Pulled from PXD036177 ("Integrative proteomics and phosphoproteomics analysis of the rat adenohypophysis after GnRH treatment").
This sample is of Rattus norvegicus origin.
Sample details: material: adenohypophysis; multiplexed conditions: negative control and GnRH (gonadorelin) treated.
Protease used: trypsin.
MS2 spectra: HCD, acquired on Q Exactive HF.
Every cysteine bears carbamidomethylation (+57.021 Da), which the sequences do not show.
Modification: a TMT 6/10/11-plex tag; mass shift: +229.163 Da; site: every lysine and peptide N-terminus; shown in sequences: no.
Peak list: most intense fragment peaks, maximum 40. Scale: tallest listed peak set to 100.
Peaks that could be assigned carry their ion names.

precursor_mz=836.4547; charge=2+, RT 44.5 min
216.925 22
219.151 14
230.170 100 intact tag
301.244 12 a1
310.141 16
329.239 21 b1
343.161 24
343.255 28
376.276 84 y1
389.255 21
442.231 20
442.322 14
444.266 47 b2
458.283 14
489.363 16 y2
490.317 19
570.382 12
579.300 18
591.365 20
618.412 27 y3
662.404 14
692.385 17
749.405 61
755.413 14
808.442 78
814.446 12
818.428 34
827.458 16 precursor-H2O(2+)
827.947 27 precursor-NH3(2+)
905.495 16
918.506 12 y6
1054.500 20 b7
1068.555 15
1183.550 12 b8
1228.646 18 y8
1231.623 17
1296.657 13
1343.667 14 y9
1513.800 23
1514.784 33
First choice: VDFYNADELK
Reliability: 99%
Modified residues: only the fixed ones
Molecular formula: C71[13C]8H120N14[15N]2O23
Theoretical neutral mass: 1670.8921 Da
Precursor mass error: +1.6 ppm
Cleavages seen: 6 of 9
Observed mass: 1670.895 Da